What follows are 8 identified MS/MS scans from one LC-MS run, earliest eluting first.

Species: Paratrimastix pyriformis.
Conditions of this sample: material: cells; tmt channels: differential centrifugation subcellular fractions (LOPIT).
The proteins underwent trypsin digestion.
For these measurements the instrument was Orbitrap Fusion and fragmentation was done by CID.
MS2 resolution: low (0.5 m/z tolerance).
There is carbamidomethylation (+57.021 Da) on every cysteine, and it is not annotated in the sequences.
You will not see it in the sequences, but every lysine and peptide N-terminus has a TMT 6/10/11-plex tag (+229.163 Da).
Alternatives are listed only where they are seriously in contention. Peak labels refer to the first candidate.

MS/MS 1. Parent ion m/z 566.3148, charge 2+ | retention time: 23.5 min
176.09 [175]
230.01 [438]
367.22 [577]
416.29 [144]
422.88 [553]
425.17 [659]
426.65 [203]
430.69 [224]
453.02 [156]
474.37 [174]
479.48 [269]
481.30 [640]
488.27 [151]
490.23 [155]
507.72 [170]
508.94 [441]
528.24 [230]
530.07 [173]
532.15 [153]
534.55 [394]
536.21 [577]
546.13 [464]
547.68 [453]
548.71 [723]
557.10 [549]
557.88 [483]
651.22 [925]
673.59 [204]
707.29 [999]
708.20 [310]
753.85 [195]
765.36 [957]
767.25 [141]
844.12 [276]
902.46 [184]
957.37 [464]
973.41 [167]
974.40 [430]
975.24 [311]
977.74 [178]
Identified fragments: y3 +HLR = 425.17; y5 +PE = 651.22; y6 +N = 765.36; b1 +H = 367.22; b2 +N = 481.30; b4 +PE = 707.29; b5 +H = 844.12; b5^2 = 422.88; b6 +L = 957.37; b6^2 = 479.48; a2 = 453.02; parent-H2O^2 = 557.10; b4+i = 708.20
Possible sequences:
#1 HNPEHLR: 98%

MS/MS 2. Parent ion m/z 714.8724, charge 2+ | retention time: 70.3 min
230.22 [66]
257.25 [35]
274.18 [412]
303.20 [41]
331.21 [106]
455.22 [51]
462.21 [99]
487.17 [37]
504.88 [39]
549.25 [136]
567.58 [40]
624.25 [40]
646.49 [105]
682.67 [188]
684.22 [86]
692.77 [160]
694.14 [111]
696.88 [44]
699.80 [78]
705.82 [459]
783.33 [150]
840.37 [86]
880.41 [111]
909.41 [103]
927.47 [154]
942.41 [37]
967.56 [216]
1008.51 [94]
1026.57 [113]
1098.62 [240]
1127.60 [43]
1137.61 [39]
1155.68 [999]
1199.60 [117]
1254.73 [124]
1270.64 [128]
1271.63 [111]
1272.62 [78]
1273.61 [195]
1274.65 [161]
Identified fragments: y2 +VR = 274.18; y6 = 646.49; y8 +YA = 880.41; y9 +S = 967.56; y10 +M = 1098.62; b1 +T = 331.21; b2 +M = 462.21; b3 +S = 549.25; b5 +YA = 783.33; b6 +G = 840.37; b7 +S = 927.47; b8 +V = 1026.57; b9 +E = 1155.68; b10 +V = 1254.73; y2-NH3 = 257.25; b7-H2O = 909.41; b8-H2O = 1008.51; b9-H2O = 1137.61; a1 = 303.20; a4 = 684.22; a9 = 1127.60; parent-H2O^2 = 705.82
Possible sequences:
#1 TMSYAGSVEVR: 99%

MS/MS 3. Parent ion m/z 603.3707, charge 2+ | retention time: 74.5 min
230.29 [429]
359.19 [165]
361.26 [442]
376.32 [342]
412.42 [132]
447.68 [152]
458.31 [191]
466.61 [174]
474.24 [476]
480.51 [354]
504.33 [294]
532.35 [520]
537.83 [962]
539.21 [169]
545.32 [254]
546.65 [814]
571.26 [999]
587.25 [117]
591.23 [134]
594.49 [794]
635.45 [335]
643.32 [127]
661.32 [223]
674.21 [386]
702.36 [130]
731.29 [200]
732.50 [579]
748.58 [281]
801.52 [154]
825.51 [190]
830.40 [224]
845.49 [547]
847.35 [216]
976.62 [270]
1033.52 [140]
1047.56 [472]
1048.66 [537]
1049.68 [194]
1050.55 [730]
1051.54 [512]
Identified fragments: y1 +K = 376.32; y3 +GV = 532.35; y4 +E = 661.32; y5 +A = 732.50; y6 +I = 845.49; b1 +M = 361.26; b2 +I = 474.24; b3 +A = 545.32; b4 +E = 674.21; b5 +G = 731.29; b6 +V = 830.40; y1-NH3 = 359.19; y2-NH3 = 458.31; y4-H2O = 643.32; parent-H2O^2 = 594.49
Possible sequences:
#1 MIAEGVK: 99%

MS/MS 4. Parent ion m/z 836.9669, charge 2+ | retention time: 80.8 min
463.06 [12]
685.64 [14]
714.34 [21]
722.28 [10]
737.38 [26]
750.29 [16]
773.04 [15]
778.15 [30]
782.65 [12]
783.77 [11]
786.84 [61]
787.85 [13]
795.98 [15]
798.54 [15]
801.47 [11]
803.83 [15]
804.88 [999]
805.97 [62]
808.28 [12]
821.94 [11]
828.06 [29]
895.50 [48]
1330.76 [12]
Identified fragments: y8 = 895.50; b11 = 1330.76; parent-H2O^2 = 828.06
Possible sequences:
#1 AGM(ox)SSVPLTIQPAR: 90%

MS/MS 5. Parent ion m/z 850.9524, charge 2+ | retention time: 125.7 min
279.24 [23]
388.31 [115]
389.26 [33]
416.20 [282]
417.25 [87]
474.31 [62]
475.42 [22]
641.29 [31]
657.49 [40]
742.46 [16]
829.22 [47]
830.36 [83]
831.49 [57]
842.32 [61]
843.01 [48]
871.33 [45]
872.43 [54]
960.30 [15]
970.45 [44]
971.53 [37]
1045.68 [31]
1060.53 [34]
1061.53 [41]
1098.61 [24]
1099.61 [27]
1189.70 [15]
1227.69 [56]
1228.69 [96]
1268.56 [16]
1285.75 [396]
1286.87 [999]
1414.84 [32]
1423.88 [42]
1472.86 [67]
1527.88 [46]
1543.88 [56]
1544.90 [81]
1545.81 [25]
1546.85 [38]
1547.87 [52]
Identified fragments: y3 +WLR = 474.31; y6 +VQE = 830.36; y8 +TE = 1060.53; y10 +PQ = 1285.75; b1 +W = 416.20; b3 +PQ = 641.29; b4 +T = 742.46; b5 +E = 871.33; b6 +V = 970.45; b7 +Q = 1098.61; b8 +E = 1227.69; y10-NH3 = 1268.56; a1 = 388.31; b1+i = 417.25; y3+i = 475.42; y6+i = 831.49
Possible sequences:
#1 WPQTEVQEWLR: 99%

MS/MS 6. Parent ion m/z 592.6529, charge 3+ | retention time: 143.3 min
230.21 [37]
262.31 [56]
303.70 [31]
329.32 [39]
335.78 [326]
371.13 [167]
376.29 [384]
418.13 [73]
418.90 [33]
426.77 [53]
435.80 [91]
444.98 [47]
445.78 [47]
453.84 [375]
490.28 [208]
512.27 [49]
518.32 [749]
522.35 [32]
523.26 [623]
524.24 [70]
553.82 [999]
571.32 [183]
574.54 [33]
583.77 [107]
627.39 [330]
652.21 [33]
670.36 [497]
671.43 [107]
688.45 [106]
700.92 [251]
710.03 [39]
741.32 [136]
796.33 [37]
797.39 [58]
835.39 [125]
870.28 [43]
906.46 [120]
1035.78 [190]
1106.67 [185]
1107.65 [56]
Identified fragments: y1 +K = 376.29; y2 +M(ox) = 523.26; y2^2 = 262.31; y3 +F = 670.36; y3^2 = 335.78; y4 +A = 741.32; y4^2 = 371.13; y5 +E = 870.28; y5^2 = 435.80; b1 +V = 329.32; b4 +PFD = 688.45; b5 +F = 835.39; b5^2 = 418.13; b6 +A = 906.46; b6^2 = 453.84; b7^2 +E = 518.32; b8 +A = 1106.67; b8^2 = 553.82; b9^2 +F = 627.39; b10^2 +M(ox) = 700.92; y5-H2O^2 = 426.77; y2+i = 524.24; y3+i = 671.43; b8+i = 1107.65
Possible sequences:
#1 VPFDFAEAFM(ox)K: 99%

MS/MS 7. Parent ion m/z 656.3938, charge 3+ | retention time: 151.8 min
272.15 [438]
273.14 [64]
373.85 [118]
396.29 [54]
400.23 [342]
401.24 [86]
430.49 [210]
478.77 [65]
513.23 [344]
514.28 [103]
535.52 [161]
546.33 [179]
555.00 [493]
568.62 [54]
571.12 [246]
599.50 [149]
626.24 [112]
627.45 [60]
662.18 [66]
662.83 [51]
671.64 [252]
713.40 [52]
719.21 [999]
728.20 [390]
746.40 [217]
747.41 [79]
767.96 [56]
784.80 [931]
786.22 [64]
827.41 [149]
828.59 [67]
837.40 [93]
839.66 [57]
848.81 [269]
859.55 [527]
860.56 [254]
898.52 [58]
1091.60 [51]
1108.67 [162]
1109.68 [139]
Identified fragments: y2 +PR = 272.15; y3 +Q = 400.23; y4 +I = 513.23; y5 +I = 626.24; y6 +S = 713.40; y7 +N = 827.41; y8 +A = 898.52; y10 +PL = 1108.67; y10^2 = 555.00; b4 = 599.50; b5 +F = 746.40; b5^2 = 373.85; b6 +L = 859.55; b6^2 = 430.49; b7^2 +P = 478.77; b8^2 +L = 535.52; b9^2 +A = 571.12; b11^2 +NS = 671.64; b12^2 +I = 728.20; b13^2 +I = 784.80; b14^2 +Q = 848.81; y10-NH3 = 1091.60; b2-H2O = 396.29; b12-H2O^2 = 719.21; b14-H2O^2 = 839.66; y3+i = 401.24; y4+i = 514.28; b5+i = 747.41; y7+i = 828.59; b6+i = 860.56; y10+i = 1109.68
Possible sequences:
#1 LAANFLPLANSIIQPR: 99%

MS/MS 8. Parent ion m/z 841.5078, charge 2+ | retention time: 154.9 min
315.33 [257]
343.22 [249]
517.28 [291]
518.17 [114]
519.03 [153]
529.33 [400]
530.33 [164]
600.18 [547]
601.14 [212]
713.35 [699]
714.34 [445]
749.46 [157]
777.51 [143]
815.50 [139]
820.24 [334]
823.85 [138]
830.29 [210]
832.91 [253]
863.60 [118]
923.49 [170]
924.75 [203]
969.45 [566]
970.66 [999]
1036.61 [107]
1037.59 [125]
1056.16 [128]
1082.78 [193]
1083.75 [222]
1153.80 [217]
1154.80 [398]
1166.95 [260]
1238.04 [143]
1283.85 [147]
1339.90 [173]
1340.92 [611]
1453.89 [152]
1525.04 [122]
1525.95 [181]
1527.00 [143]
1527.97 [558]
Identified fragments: y5 = 517.28; y9 = 969.45; y10 +L = 1082.78; y11 +A = 1153.80; y13 +GE = 1339.90; b1 +L = 343.22; b3 +GE = 529.33; b4 +A = 600.18; b5 +L = 713.35; b7 +PL = 923.49; b8 +L = 1036.61; a1 = 315.33; y5+i = 518.17; b3+i = 530.33; b4+i = 601.14
Possible sequences:
#1 LGEALPLLEATLGR: 99%